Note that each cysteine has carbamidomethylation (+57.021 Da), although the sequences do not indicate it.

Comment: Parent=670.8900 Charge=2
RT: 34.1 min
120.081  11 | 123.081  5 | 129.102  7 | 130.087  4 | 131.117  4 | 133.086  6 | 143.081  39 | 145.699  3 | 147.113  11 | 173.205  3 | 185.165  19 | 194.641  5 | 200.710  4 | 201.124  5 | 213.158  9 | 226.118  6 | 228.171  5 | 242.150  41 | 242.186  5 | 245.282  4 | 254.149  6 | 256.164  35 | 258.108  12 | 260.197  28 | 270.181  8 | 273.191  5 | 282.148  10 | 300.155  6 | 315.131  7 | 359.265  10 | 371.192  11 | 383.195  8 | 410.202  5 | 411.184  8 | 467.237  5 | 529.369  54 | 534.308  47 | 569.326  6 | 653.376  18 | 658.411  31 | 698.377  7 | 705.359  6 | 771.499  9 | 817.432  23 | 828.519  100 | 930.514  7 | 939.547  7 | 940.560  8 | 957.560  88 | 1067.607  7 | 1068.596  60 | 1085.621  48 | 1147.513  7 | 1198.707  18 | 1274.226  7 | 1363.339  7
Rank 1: (carb)-VIQEGLEGLVLK
Match probability: 0.99
Elemental formula: C60H105N15O19 | Theoretical neutral mass: 1339.7711 Da | Precursor mass error: -4.2 ppm | Share of listed intensity explained: 79% | From protein: DNA ligase 3 (LIG3, P49916) | Residues: 649-660 | Order taken from the database: G8-L9
Annotation:
mz,ion
129.10,y1-H2O
130.09,y1-NH3
143.08,b1
147.11,y1
185.17,int. LV-CO
213.16,int. LV
228.17,a2
242.15,int. IQ
242.19,y2-H2O
256.16,b2
258.11,int. QE
260.20,y2
270.18,int. GLV
300.16,int. EGL
315.13,int. QEG
359.27,y3
371.19,int. IQE
529.37,y5
534.31,y10-H2O++
658.41,y6
771.50,y7
828.52,y8
939.55,y9-H2O
957.56,y9
1067.61,y10-H2O
1068.60,y10-NH3
1085.62,y10
1198.71,y11

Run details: The specimen is from Homo sapiens. Sample conditions: run type: fraction series; strain: HEK293; material: cells; fraction: 03. Proteins were subjected to digestion with trypsin. Fragmentation mode: HCD.